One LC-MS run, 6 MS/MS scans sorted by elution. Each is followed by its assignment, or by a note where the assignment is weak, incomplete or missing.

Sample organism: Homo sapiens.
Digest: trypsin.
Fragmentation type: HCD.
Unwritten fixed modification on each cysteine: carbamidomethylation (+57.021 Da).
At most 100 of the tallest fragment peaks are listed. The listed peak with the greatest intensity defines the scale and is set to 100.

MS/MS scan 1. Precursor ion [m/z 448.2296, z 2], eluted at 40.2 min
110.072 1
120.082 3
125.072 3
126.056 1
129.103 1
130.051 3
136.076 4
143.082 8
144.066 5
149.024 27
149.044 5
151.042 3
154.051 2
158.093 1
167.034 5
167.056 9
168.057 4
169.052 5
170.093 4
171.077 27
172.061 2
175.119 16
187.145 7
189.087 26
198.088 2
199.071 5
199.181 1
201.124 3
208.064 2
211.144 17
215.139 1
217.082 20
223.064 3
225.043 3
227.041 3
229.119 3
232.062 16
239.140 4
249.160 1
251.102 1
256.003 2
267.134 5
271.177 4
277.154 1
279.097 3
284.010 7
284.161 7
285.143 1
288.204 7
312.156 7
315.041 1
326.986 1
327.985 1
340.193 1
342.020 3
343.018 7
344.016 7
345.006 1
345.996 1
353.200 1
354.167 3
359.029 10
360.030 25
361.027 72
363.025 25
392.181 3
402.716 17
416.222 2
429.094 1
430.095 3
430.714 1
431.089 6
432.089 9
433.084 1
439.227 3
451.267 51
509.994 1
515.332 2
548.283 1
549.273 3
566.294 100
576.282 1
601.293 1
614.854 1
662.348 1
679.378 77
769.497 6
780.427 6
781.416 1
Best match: N(deam)TLDYLR
Estimated probability: 99%
Not ruled out: none
From protein: DCN1-like protein 4 (DCUN1D4, Q92564) | Neutral mass: 894.445 Da
Fragment annotation: 136.076 = Imm-Y, 158.093 = y1-NH3, 175.119 = y1, 187.145 = int TL-CO, 189.087 = a2, 199.071 = b2-H2O, 201.124 = int LD-CO, 215.139 = int TL, 217.082 = b2, 229.119 = int LD, 249.160 = int YL-CO, 251.102 = int DY-CO, 271.177 = y2-NH3, 277.154 = int YL, 279.097 = int DY, 288.204 = y2, 312.156 = b3-H2O, 340.193 = y5++, 392.181 = int LDY, 439.227 = parent-H2O++, 451.267 = y3, 548.283 = y4-H2O, 549.273 = y4-NH3, 566.294 = y4, 662.348 = y5-NH3, 679.378 = y5, 780.427 = y6

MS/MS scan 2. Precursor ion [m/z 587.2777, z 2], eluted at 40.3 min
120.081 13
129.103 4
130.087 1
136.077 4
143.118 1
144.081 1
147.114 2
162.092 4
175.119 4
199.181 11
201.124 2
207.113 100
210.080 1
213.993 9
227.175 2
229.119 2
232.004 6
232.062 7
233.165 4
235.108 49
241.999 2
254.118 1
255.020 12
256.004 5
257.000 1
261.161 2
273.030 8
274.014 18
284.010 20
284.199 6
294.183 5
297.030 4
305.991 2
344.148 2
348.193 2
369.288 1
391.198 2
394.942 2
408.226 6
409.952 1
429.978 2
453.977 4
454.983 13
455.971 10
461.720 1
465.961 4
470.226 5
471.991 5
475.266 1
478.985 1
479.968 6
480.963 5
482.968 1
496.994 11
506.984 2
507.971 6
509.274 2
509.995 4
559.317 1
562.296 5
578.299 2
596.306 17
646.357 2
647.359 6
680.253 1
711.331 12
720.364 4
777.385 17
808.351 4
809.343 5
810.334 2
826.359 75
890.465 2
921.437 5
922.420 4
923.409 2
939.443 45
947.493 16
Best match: SFLN(deam)DSTNFK
Estimated probability: 99%
Not ruled out: none
From protein: DCN1-like protein 4 (DCUN1D4, Q92564) | Neutral mass: 1172.541 Da
Fragment annotation: 120.081 = Imm-F, 129.103 = y1-H2O, 130.087 = y1-NH3, 147.114 = y1, 201.124 = int LN(deam)-CO, 207.113 = a2, 229.119 = int LN(deam), 233.165 = int FL-CO, 235.108 = b2, 261.161 = int FL, 294.183 = y2, 344.148 = int LN(deam)D, 348.193 = b3, 391.198 = y3-NH3, 408.226 = y3, 470.226 = y8++, 509.274 = y4, 578.299 = y5-H2O, 596.306 = y5, 711.331 = y6, 808.351 = y7-H2O, 826.359 = y7, 921.437 = y8-H2O, 922.420 = y8-NH3, 939.443 = y8

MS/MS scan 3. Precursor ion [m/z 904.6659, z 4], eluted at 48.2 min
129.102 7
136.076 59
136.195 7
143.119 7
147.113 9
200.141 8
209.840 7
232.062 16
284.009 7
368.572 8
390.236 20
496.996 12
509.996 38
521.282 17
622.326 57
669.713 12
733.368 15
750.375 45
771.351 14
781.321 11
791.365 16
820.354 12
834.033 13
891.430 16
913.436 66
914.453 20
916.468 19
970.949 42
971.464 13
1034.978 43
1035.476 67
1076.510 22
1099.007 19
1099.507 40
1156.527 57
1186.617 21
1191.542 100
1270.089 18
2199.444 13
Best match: AVAAAHTFFVGNPEHMEMQQN(deam)LDYYQTMSGVK
Estimated probability: 55%
Not ruled out: AVAAAHTFFVGNPEHMEMQQNLDYYQTMSGVK selected as M+1, 20%; AVAAAHTFFVGNPEHMEMQQ(deam)NLDYYQTMSGVK, 10%
From protein: Prolyl 3-hydroxylase 1 (P3H1, Q32P28) | Neutral mass: 3614.634 Da
Fragment annotation for the first candidate: 129.102 = y1-H2O, 136.076 = Imm-Y, 143.119 = a2, 147.113 = y1, 390.236 = y4, 521.282 = b6, 622.326 = b7, 733.368 = y7-NH3, 750.375 = y7, 771.351 = b21+++, 913.436 = y8, 916.468 = b9, 970.949 = b18++, 1034.978 = b19++, 1035.476 = b19++ 13C, 1076.510 = y9, 1099.007 = b20++, 1099.507 = b20++ 13C, 1156.527 = b21++, 1186.617 = b12, 1191.542 = y10

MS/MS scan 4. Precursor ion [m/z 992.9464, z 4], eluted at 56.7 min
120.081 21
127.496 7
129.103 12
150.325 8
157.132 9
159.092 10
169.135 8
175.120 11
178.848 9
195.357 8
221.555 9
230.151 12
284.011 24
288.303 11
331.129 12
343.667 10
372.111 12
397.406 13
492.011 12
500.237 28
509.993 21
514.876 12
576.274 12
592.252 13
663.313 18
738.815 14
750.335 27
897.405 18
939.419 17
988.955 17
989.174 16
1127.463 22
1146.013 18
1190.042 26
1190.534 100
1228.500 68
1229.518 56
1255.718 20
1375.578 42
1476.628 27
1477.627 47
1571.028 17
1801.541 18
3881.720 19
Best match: SETKFDSGSGWPSFHDVINSEAITFTDDFSYGMHR selected as M+1
Estimated probability: 90%
Not ruled out: none
From protein: Methionine-R-sulfoxide reductase B3 (MSRB3, Q8IXL7) | Neutral mass: 3967.756 Da (M+1 peak)
Fragment annotation: 120.081 = Imm-F, 159.092 = Imm-W, 175.120 = y1, 230.151 = int TK, 500.237 = y4, 576.274 = b5-NH3, 663.313 = y5, 738.815 = y12++, 750.335 = y6, 897.405 = y7, 939.419 = b9, 1127.463 = y9, 1146.013 = b21-NH3++, 1190.042 = b22++, 1190.534 = b22++ 13C, 1228.500 = y10, 1375.578 = y11, 1476.628 = y12, 1477.627 = y12 13C

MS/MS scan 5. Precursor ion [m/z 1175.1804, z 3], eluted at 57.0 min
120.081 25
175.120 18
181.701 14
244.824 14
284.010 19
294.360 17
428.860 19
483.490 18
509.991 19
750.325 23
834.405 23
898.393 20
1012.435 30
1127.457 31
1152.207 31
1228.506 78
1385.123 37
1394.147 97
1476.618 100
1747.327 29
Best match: FDSGSGWPSFHDVIN(deam)SEAITFTDDFSYGMHR
Estimated probability: 45%
Not ruled out: FDSGSGWPSFHDVINSEAITFTDDFSYGMHR selected as M+1, 10%
Deamidation and a 13C precursor both add about 1 Da.
Neutral mass: 3522.519 Da
Fragment annotation for the first candidate: 120.081 = Imm-F, 175.120 = y1, 750.325 = y6, 1012.435 = y8, 1127.457 = y9, 1228.506 = y10, 1385.123 = y24-H2O++, 1394.147 = y24++, 1476.618 = y12

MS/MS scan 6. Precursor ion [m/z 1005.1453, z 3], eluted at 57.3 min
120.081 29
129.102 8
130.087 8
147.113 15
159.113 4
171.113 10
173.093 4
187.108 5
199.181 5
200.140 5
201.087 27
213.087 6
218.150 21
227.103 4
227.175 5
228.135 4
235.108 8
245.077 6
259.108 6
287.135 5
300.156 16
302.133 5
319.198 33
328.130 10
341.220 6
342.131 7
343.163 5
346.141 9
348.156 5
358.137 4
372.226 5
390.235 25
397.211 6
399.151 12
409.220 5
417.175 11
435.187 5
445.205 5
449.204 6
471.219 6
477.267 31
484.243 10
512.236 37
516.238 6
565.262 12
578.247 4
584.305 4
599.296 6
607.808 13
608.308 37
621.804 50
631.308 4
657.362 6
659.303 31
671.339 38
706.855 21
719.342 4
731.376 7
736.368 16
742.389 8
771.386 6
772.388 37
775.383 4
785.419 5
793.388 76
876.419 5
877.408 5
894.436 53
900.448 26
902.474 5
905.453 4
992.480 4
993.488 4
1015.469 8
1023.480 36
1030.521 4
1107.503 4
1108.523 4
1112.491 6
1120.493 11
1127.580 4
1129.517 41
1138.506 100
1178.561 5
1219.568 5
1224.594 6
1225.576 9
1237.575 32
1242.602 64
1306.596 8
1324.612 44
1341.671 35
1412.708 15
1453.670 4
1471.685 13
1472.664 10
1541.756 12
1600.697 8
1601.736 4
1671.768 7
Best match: DPEGLFLQDNIVAEFSVDETGQMSATAK selected as M+1
Estimated probability: 90%
Not ruled out: none
From protein: Retinol-binding protein 4 (RBP4, P02753) | Neutral mass: 3012.414 Da (M+1 peak)
Fragment annotation: 120.081 = Imm-F, 129.102 = y1-H2O, 130.087 = y1-NH3, 147.113 = y1, 171.113 = int GL, 173.093 = int AT, 187.108 = y4-NH3++, 200.140 = y2-H2O, 201.087 = int AE, 213.087 = b2, 218.150 = y2, 227.103 = int PE, 228.135 = int NI, 235.108 = int FS, 245.077 = int DE, 287.135 = int TGQ, 300.156 = int EGL, 302.133 = int SVD, 319.198 = y3, 342.131 = b3, 343.163 = int DNI, 348.156 = int AEF, 358.137 = int QDN, 372.226 = y4-H2O, 390.235 = y4, 397.211 = int PEGL, 399.151 = b4, 435.187 = int AEFS, 449.204 = int FSVD, 471.219 = int LQDN, 477.267 = y5, 484.243 = a5, 512.236 = b5, 608.308 = y6, 631.308 = a6, 657.362 = int PEGLFL, 659.303 = b6, 719.342 = y7-NH3, 736.368 = y7, 772.388 = b7, 775.383 = y8-H2O, 793.388 = y8, 876.419 = y9-H2O, 877.408 = y9-NH3, 894.436 = y9, 900.448 = b8, 1015.469 = b9, 1023.480 = y10, 1112.491 = b10-NH3, 1120.493 = y11-H2O, 1129.517 = b10, 1138.506 = y11, 1219.568 = y12-H2O, 1224.594 = b11-H2O, 1225.576 = b11-NH3, 1237.575 = y12, 1242.602 = b11, 1306.596 = y13-H2O, 1324.612 = y13, 1341.671 = b12, 1412.708 = b13, 1453.670 = y14-H2O, 1471.685 = y14, 1541.756 = b14, 1671.768 = y16